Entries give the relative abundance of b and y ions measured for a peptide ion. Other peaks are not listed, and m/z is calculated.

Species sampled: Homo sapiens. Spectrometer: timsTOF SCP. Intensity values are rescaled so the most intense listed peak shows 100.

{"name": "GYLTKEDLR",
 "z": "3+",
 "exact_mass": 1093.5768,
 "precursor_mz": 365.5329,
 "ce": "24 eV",
 "peak_list": [[288.203,100,"y(2)"],[330.687,81,"y(5)++"],[381.211,86,"y(6)++"],[403.230,46,"y(3)"],[437.753,89,"y(7)++"],[532.273,59,"y(4)"],[660.367,43,"y(5)"],[761.415,58,"y(6)"]]}

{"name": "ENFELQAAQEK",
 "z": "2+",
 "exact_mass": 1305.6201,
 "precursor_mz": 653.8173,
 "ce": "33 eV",
 "peak_list": [[244.093,69,"b(2)"],[391.161,54,"b(3)"],[404.214,81,"y(3)"],[475.251,76,"y(4)"],[520.204,100,"b(4)"],[546.288,81,"y(5)"],[633.288,61,"b(5)"],[674.347,93,"y(6)"],[787.431,98,"y(7)"],[916.473,81,"y(8)"],[1063.542,37,"y(9)"]]}

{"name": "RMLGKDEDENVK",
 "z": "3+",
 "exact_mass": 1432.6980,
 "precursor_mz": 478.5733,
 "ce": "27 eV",
 "peak_list": [[351.192,100,"b(6)++"],[458.254,57,"b(4)"],[473.227,63,"b(8)++"],[489.267,12,"y(4)"],[537.748,55,"b(9)++"],[586.349,62,"b(5)"],[594.769,49,"b(10)++"],[604.294,26,"y(5)"],[733.336,31,"y(6)"],[848.363,29,"y(7)"],[1188.531,24,"b(10)"]]}

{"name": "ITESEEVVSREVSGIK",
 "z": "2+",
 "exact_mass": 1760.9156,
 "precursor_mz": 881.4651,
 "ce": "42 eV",
 "peak_list": [[260.197,50,"y(2)"],[317.218,96,"y(3)"],[344.182,100,"b(3)"],[404.250,67,"y(4)"],[503.319,80,"y(5)"],[632.361,55,"y(6)"],[689.299,28,"b(6)"],[788.367,52,"b(7)"],[875.495,85,"y(8)"],[887.436,56,"b(8)"],[974.468,93,"b(9)"],[974.563,41,"y(9)"],[1202.674,35,"y(11)"]]}

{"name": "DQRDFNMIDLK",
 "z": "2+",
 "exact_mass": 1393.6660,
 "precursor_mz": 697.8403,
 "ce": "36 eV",
 "peak_list": [[260.197,77,"y(2)"],[375.224,100,"y(3)"],[400.194,40,"b(3)"],[488.308,78,"y(4)"],[515.221,33,"b(4)"],[619.348,64,"y(5)"],[662.289,41,"b(5)"],[776.332,33,"b(6)"],[907.373,44,"b(7)"],[1020.457,49,"b(8)"],[1135.484,8,"b(9)"]]}

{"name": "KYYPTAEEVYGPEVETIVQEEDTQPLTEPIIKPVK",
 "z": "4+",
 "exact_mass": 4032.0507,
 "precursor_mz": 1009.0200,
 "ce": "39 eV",
 "peak_list": [[343.234,37,"y(3)"],[455.229,44,"b(3)"],[491.729,73,"b(8)++"],[512.824,64,"y(9)++"],[541.264,54,"b(9)++"],[552.282,9,"b(4)"],[617.892,36,"y(11)++"],[622.795,43,"b(10)++"],[651.306,100,"b(11)++"],[653.329,18,"b(5)"],[681.921,52,"y(12)++"],[724.366,39,"b(6)"],[732.445,16,"y(13)++"],[764.354,56,"b(13)++"],[813.888,22,"b(14)++"],[853.409,5,"b(7)"],[854.480,37,"y(15)++"],[878.409,48,"b(15)++"],[919.001,28,"y(16)++"],[928.933,48,"b(16)++"],[982.452,24,"b(8)"],[983.031,31,"y(17)++"],[985.475,44,"b(17)++"],[1032.565,31,"y(18)++"],[1081.520,9,"b(9)"],[1139.631,37,"y(20)++"],[1204.152,49,"y(21)++"],[1234.777,29,"y(11)"],[1244.583,36,"b(10)"],[1301.605,22,"b(11)"],[1400.148,4,"b(24)++"]]}